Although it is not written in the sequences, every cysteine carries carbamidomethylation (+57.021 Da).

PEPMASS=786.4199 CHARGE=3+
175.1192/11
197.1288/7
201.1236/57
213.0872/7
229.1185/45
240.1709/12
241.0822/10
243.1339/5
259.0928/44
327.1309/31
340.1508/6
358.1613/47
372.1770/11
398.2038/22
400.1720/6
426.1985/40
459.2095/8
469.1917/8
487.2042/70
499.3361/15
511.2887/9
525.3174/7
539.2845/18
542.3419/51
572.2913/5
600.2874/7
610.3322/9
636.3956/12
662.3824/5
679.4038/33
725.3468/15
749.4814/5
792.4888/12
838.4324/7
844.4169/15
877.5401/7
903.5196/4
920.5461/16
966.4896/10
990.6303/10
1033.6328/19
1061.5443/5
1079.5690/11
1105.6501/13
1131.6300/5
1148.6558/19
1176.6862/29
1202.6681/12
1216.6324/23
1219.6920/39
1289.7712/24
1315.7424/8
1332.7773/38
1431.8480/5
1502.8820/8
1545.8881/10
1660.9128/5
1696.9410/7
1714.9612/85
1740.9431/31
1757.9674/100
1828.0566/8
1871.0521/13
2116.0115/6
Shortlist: {"DLEEIPDNVIADLQIHPVK[+43.0058]R": "fairly high, 90%"}
Modifications: carbamylation on K19 | Intensity explained: 70% | Cleavages seen: 16 of 19 | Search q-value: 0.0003
Fragment ions: y1+ (175.1192), int. PV (197.1288), a2+ (201.1236), int. PD (213.0872), b2+ (229.1185), int. EE-H2O (241.0822), int. LE (243.1339), int. EE (259.0928), int. PDN (327.1309), b3-H2O+ (340.1508), b3+ (358.1613), int. LEE (372.1770), int. PDNV (426.1985), a4+ (459.2095), b4-H2O+ (469.1917), b4+ (487.2042), y4-NH3+ (525.3174), int. PDNVI (539.2845), y4+ (542.3419), a5+ (572.2913), b5+ (600.2874), y5+ (679.4038), y6+ (792.4888), y7-NH3+ (903.5196), y7+ (920.5461), y8+ (1033.6328), y9-NH3+ (1131.6300), y9+ (1148.6558), y10-NH3+ (1202.6681), y10+ (1219.6920), y11-NH3+ (1315.7424), y11+ (1332.7773), y12+ (1431.8480), y13+ (1545.8881), y14+ (1660.9128), y15-NH3+ (1740.9431), y15+ (1757.9674), y16+ (1871.0521)

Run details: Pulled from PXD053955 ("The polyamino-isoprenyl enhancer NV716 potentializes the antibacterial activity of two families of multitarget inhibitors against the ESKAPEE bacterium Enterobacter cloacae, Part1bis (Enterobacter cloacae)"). Sample origin: Enterobacter cloacae. Sample details: strain: ATCC 23355; material: cell lysate; extract: streptavidin enrichment of click-labelled proteins. The enzyme used for digestion was trypsin. Source instrument: Q Exactive Plus. Fragment m/z values are singly charged equivalents where a charge could be assigned, and as recorded otherwise.